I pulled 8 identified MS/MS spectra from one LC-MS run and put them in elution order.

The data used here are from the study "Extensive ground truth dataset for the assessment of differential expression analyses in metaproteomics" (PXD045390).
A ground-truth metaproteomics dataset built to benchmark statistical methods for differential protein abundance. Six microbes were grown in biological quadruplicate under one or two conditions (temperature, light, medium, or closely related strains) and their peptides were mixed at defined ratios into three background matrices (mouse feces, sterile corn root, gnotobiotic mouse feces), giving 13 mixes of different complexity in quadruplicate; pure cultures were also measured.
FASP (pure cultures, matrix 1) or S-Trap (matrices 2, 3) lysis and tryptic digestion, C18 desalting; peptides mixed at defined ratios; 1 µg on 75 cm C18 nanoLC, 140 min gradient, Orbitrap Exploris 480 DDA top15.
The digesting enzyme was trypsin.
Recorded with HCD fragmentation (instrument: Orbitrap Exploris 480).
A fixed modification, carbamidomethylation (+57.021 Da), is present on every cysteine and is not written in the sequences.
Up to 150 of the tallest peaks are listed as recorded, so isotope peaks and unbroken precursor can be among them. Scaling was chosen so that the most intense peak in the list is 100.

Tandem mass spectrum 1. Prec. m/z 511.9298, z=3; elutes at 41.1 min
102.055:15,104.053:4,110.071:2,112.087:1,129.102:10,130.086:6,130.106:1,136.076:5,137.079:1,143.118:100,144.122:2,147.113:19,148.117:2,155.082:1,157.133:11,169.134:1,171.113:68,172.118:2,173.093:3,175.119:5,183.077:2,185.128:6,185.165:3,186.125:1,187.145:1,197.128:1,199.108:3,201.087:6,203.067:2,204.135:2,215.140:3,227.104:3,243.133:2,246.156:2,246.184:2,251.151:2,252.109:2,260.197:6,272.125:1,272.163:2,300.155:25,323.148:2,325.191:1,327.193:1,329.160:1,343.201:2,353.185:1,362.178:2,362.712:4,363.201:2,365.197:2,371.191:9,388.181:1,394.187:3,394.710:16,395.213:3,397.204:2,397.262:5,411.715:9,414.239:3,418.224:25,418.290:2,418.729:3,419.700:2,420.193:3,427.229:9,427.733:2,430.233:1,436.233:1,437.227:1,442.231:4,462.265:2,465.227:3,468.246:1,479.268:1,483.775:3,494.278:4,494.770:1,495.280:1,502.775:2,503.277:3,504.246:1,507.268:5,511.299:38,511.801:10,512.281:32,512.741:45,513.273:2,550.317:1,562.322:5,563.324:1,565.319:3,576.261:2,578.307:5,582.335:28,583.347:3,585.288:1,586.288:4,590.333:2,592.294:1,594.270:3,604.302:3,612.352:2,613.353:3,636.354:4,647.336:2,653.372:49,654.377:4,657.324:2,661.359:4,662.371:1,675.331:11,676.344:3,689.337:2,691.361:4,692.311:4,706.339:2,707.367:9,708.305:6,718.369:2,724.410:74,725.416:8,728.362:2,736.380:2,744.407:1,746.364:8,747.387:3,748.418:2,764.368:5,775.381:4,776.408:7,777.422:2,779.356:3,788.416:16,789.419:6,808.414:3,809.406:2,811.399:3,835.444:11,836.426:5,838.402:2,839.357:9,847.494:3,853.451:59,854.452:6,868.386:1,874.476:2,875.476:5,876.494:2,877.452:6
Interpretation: KSDVSSAAPESTGIGK
Chance of being right: 90%
Modifications: none
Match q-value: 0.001
Order taken from the database: K1-V4, S5-A7, S11-I14
Annotation: 147.11 is y1 | 788.42 is y8 | 394.71 is y8²⁺ | 102.06 is E immonium | 675.33 is b7 | 129.10 is y1-H2O | 746.36 is b8 | 789.42 is y8 isotope | 130.09 is y1-NH3 | 562.32 is y6 | 691.36 is y7 | 586.29 is b6-H2O | 395.21 is y8²⁺ isotope | 199.11 is b2-NH3 | 204.14 is y2 | 728.36 is b8-H2O | 148.12 is y1 isotope | 657.32 is b7-H2O | 647.34 is a7 | 718.37 is a8 | 329.16 is b7-H2O²⁺ | 563.32 is y6 isotope | 186.13 is y2-H2O | 130.11 is y1-H2O isotope | 430.23 is b4
Likely co-fragmented peptide: GLEAAANHIK, 2+, precursor 512.28. Ions: 171.11 is b2 | 260.20 is y2 | 300.16 is b3 | 371.19 is b4 | 442.23 is b5 | 511.30 is y4 | 582.34 is y5 | 653.37 is y6 | 724.41 is y7 | 764.37 is b8 | 853.45 is y8 | 877.45 is b9

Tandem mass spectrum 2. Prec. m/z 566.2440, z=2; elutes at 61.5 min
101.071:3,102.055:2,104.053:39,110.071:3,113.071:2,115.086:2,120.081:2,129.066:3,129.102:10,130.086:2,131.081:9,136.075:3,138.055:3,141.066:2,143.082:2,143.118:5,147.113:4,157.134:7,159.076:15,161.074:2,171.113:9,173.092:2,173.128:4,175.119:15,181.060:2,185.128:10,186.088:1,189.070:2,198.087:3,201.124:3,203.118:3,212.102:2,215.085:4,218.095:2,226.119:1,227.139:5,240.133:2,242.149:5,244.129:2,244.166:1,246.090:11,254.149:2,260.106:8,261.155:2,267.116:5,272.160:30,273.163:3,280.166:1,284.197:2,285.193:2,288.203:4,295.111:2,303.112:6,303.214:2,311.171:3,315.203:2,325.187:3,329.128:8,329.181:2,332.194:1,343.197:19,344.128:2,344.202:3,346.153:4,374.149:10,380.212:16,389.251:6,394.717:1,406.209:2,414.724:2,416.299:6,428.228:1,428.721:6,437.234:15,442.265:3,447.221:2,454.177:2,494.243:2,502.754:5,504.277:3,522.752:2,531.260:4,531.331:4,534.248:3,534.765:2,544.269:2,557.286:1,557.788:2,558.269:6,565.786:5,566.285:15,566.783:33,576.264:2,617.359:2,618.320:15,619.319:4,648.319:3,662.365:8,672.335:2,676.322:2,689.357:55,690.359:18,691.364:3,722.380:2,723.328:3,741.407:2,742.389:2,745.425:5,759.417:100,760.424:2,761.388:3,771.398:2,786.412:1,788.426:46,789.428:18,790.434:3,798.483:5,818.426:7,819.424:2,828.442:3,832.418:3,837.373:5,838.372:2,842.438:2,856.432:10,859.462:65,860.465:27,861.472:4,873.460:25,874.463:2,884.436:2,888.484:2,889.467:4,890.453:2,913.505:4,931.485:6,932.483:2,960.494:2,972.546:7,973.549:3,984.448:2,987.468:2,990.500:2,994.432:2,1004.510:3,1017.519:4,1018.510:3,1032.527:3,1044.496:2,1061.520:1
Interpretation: M(+15.99)FNFEDANK
Chance of being right: 90%
Modifications: oxidation on M1
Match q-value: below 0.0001
Order taken from the database: none
Annotation: 104.05 is M immonium | 129.10 is y1-H2O | 837.37 is y7 | 267.12 is a2 | 147.11 is y1 | 723.33 is y6 | 120.08 is F immonium | 295.11 is b2 | 838.37 is y7 isotope | 244.13 is y2-NH3 | 130.09 is y1-NH3 | 984.45 is y8 | 447.22 is y4 | 261.16 is y2 | 102.06 is E immonium | 576.26 is y5 | 332.19 is y3
Likely co-fragmented peptide: VTGEGADLTLR, 2+, precursor 566.30. Ions: 175.12 is y1 | 201.12 is b2 | 288.20 is y2 | 389.25 is y3 | 617.36 is y5 | 745.43 is y7 | 874.46 is y8 | 931.49 is y9 | 1032.53 is y10

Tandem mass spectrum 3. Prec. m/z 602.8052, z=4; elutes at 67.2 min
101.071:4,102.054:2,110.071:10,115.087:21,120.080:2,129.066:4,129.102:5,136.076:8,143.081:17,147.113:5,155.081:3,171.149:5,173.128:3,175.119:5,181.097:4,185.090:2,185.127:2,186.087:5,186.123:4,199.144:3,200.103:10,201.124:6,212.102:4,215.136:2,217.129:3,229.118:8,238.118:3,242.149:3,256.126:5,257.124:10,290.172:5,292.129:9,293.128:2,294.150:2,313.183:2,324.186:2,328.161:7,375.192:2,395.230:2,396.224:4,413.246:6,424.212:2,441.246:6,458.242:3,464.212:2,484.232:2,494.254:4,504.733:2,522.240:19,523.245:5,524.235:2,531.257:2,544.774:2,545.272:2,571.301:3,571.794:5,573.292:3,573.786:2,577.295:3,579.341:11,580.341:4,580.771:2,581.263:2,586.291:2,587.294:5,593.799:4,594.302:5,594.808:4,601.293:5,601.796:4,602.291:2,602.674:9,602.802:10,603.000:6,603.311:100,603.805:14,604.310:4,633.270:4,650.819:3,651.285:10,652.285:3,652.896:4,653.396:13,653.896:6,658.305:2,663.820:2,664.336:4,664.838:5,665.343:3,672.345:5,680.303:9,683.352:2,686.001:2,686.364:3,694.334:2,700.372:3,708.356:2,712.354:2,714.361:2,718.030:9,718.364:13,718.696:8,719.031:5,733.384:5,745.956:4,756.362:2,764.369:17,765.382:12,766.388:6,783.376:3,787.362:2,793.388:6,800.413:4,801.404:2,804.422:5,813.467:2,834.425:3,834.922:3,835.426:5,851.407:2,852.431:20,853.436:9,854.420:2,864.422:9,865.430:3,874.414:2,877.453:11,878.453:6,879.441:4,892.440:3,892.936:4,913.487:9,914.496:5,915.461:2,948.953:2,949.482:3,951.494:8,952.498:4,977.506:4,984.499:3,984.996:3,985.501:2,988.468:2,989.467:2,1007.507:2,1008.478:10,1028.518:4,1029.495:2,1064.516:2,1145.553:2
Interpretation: AANPSALDHCLIGHVSGEPGHLR
Chance of being right: 90%
Modifications: only the fixed ones
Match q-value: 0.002
Order taken from the database: P4-S5, A6-L7, H9-I12, G13-H14, S16-E18, P19-L22
Annotation: 115.09 is a2 | 852.43 is y8 | 143.08 is b2 | 718.36 is y20³⁺ isotope | 579.34 is y5 | 110.07 is H immonium | 602.80 is precursor⁴⁺ | 257.12 is b3 | 853.44 is y8 isotope | 718.03 is y20³⁺ | 718.70 is y20³⁺ 2nd isotope | 951.49 is y9 | 835.43 is y15²⁺ isotope | 175.12 is y1 | 290.17 is y5²⁺ | 719.03 is y20³⁺ 3rd isotope | 580.34 is y5 isotope | 952.50 is y9 isotope | 892.94 is y16²⁺ isotope | 984.50 is y18²⁺ | 573.29 is y11²⁺ | 834.92 is y15²⁺ | 985.00 is y18²⁺ isotope | 892.44 is y16²⁺ | 834.43 is y8-H2O | 985.50 is y18²⁺ 2nd isotope | 102.05 is E immonium

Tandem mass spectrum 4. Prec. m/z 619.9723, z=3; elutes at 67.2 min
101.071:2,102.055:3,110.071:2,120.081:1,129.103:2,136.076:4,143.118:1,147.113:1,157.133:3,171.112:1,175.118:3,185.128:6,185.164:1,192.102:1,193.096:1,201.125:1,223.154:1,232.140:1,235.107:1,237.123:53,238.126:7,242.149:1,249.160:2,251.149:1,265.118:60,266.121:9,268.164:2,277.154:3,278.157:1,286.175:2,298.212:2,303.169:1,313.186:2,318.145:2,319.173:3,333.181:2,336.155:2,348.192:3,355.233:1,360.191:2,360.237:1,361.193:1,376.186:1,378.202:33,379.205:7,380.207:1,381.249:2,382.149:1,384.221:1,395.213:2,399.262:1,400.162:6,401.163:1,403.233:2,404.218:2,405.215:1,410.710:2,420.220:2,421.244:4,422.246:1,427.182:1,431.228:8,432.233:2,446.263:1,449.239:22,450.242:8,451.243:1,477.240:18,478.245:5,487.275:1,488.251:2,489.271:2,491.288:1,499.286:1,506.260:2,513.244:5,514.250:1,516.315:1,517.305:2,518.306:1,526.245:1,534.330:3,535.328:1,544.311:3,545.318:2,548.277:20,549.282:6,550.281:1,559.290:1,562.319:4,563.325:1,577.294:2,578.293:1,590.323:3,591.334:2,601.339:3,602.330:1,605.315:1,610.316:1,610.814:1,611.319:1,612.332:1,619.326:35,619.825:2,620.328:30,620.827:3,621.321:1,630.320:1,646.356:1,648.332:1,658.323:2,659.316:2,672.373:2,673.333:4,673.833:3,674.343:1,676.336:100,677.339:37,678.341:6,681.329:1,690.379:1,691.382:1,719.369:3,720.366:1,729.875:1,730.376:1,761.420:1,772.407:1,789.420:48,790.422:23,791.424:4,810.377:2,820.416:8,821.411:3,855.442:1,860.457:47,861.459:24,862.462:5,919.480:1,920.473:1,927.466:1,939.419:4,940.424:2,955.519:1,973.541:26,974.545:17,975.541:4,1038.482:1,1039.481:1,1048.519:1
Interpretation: DFHIPAEEVTETEGKR
Chance of being right: 90%
Modifications: none
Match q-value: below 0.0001
Order taken from the database: D1-H3, P5-A6, G14-K15
Annotation: 820.42 is y7 | 400.16 is b3 | 513.24 is b4 | 939.42 is b8 | 673.33 is y12²⁺ | 175.12 is y1 | 719.37 is y6 | 590.32 is y5 | 102.06 is E immonium | 673.83 is y12²⁺ isotope | 360.19 is y6²⁺ | 110.07 is H immonium | 940.42 is b8 isotope | 489.27 is y4 | 410.71 is y7²⁺ | 810.38 is b7 | 720.37 is y6 isotope | 919.48 is y8 | 1038.48 is b9 | 401.16 is b3 isotope | 120.08 is F immonium | 235.11 is a2 | 730.38 is y13²⁺ isotope | 360.24 is y3 | 681.33 is b6 | 1048.52 is y9 | 729.88 is y13²⁺ | 514.25 is b4 isotope | 382.15 is b3-H2O | 1039.48 is b9 isotope
Likely co-fragmented peptide: TYLALGAAGTSGR, 2+, precursor 619.33. Ions: 232.14 is y2 | 265.12 is b2 | 319.17 is y3 | 378.20 is b3 | 420.22 is y4 | 449.24 is b4 | 477.24 is y5 | 548.28 is y6 | 562.32 is b5 | 676.34 is y8 | 690.38 is b7 | 761.42 is b8 | 789.42 is y9 | 860.46 is y10 | 973.54 is y11

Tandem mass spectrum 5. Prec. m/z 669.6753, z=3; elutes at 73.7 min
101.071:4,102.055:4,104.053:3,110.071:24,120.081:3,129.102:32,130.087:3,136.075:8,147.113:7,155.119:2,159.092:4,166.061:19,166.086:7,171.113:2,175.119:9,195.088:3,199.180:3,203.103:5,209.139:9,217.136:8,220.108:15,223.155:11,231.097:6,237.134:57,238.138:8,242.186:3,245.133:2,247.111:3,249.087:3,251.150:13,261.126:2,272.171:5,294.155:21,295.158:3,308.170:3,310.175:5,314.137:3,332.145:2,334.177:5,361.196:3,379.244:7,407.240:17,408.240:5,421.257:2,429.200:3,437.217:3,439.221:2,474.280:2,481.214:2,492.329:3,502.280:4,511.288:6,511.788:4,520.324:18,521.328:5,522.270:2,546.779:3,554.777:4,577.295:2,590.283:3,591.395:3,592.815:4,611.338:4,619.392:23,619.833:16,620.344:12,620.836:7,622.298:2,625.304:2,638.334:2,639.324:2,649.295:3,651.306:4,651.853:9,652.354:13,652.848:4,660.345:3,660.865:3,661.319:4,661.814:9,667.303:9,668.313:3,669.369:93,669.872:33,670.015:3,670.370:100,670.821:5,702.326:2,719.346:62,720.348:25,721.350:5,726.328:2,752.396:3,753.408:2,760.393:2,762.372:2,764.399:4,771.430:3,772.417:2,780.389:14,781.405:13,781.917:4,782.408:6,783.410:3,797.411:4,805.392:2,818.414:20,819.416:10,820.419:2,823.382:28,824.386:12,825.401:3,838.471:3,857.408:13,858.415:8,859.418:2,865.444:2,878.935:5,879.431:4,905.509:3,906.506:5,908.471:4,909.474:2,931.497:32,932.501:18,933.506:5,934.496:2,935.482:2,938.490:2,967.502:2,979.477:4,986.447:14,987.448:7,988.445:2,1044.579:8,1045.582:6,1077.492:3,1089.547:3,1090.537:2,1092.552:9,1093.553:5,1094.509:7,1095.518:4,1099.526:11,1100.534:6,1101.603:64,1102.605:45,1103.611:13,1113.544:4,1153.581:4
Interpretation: HLADTELKLYPTADEYK
Chance of being right: 99%
Modifications: none
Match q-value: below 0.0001
Order taken from the database: A3-D4, T5-E6, T12-D14
Annotation: 129.10 is y1-H2O | 823.38 is y7 | 110.07 is H immonium | 986.45 is y8 | 780.39 is b7 | 251.15 is b2 | 824.39 is y7 isotope | 223.16 is a2 | 1099.53 is y9 | 667.30 is b6 | 136.08 is Y immonium | 147.11 is y1 | 987.45 is y8 isotope | 1100.53 is y9 isotope | 511.29 is b9²⁺ | 310.18 is y2 | 878.94 is y15²⁺ | 908.47 is b8 | 511.79 is b9²⁺ isotope | 879.43 is y15²⁺ isotope | 102.06 is E immonium | 592.82 is b10²⁺ | 502.28 is b9-H2O²⁺ | 668.31 is b6 isotope | 130.09 is y1-NH3 | 437.22 is b4 | 649.30 is b6-H2O | 752.40 is a7 | 909.47 is b8 isotope | 439.22 is y3 | 726.33 is y6 | 762.37 is b7-H2O | 935.48 is y16²⁺ | 988.45 is y8 2nd isotope
Likely co-fragmented peptide: VHGILVPGGFGER, 2+, precursor 669.37. Ions: 175.12 is y1 | 237.13 is b2 | 294.16 is b3 | 407.24 is b4 | 520.32 is b5 | 619.39 is b6 | 622.30 is y6 | 719.35 is y7 | 818.41 is y8 | 931.50 is y9 | 1044.58 is y10 | 1101.60 is y11

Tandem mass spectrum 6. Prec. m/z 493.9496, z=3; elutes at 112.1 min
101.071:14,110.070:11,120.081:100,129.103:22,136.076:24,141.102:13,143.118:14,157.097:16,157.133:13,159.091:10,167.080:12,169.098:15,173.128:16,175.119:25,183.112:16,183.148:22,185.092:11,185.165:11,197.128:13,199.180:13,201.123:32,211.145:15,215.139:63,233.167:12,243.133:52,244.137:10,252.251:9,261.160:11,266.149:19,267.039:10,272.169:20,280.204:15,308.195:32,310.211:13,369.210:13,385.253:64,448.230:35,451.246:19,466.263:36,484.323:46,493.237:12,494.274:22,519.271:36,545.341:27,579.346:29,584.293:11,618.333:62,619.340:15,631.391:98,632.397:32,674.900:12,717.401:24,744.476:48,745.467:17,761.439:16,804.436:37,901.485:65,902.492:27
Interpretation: LSAPPIPSVVAWSR
Chance of being right: 99%
Modifications: none
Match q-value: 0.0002
Order taken from the database: L1-S2, A3-P4, W12-S13
Annotation: 901.49 is y8 | 618.33 is y5 | 804.44 is y7 | 519.27 is y4 | 466.26 is b5 | 448.23 is y3 | 201.12 is b2 | 308.20 is internal PPI | 579.35 is b6 | 902.49 is y8 isotope | 175.12 is y1 | 717.40 is y6 | 451.25 is y8²⁺ | 266.15 is internal APP | 173.13 is a2 | 183.11 is b2-H2O | 619.34 is y5 isotope | 369.21 is b4 | 159.09 is W immonium | 244.14 is y2-H2O

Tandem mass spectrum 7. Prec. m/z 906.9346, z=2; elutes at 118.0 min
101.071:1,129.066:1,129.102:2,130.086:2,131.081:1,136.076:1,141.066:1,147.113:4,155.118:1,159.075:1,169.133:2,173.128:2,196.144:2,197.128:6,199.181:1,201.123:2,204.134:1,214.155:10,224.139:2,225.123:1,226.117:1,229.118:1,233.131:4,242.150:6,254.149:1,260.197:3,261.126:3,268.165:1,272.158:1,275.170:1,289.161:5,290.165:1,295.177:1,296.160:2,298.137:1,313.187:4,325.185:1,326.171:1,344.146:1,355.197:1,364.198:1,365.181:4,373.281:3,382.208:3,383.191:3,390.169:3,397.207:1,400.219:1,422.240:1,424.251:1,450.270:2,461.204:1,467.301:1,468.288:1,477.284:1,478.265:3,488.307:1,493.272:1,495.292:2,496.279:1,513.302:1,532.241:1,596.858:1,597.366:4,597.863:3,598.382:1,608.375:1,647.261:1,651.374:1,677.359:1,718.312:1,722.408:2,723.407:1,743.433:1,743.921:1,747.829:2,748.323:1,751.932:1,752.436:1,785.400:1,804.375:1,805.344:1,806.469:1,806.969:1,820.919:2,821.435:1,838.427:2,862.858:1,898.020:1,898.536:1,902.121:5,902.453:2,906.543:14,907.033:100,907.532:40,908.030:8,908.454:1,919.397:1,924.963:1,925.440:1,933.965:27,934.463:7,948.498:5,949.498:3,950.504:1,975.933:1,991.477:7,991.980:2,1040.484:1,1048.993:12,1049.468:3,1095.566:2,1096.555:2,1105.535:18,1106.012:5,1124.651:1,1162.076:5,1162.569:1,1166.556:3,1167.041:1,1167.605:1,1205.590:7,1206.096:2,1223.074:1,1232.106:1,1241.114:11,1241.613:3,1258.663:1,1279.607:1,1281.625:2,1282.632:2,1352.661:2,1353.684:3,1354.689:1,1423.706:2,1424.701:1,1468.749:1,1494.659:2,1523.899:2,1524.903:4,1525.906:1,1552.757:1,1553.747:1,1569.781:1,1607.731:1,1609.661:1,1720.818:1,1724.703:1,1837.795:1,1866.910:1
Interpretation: M(+15.99)IEAADAFPMNLAFAGK
Chance of being right: 90%
Modifications: oxidation on M1
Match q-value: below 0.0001
Order taken from the database: M1-I2, D6-A7, P9-L12
Annotation: 197.13 is b2-CH4SO | 948.50 is y9 | 233.13 is a2 | 147.11 is y1 | 949.50 is y9 isotope | 261.13 is b2 | 390.17 is b3 | 1095.57 is y10 | 1281.63 is y12 | 129.10 is y1-H2O | 1352.66 is y13 | 1282.63 is y12 isotope | 1423.71 is y14 | 130.09 is y1-NH3 | 461.20 is b4 | 1424.70 is y14 isotope | 1552.76 is y15 | 422.24 is y4 | 397.21 is b4-CH4SO | 950.50 is y9 2nd isotope | 493.27 is y5 | 275.17 is y3 | 204.13 is y2 | 718.31 is b7 | 532.24 is b5 | 326.17 is b3-CH4SO

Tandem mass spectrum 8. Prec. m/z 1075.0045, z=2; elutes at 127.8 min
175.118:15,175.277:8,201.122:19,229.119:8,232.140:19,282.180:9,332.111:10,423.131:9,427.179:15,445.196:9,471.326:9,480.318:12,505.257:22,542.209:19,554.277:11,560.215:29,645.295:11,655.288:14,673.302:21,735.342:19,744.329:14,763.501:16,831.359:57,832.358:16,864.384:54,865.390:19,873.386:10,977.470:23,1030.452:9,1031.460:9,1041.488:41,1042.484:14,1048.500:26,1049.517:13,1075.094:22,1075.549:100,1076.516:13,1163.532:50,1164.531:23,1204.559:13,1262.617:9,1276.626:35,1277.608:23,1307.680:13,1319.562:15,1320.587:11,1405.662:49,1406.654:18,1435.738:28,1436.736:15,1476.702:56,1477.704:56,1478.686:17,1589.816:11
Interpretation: DIDDTLAELDAIEETCLGR
Chance of being right: 98%
Modifications: only the fixed ones
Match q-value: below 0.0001
Order taken from the database: D1-I2, D3-T5, E14-T15, C16-L17
Annotation: 1477.70 is y13 isotope | 1476.70 is y13 | 864.38 is y7 | 1163.53 is y10 | 1405.66 is y12 | 1276.63 is y11 | 560.22 is b5 | 1048.50 is y9 | 1164.53 is y10 isotope | 977.47 is y8 | 505.26 is y4 | 673.30 is b6 | 201.12 is a2 | 735.34 is y6 | 542.21 is b5-H2O | 865.39 is y7 isotope | 232.14 is y2 | 1406.65 is y12 isotope | 175.12 is y1 | 655.29 is b6-H2O | 744.33 is b7 | 873.39 is b8 | 1031.46 is y9-NH3 | 229.12 is b2
Likely co-fragmented peptide: LGIPVVAIIDSNCDPDLIDYPIPGNDDASR, 3+, precursor 1075.53. Ions: 480.32 is b5 | 763.50 is b8 | 831.36 is y8 | 1041.49 is y10 | 1204.56 is y11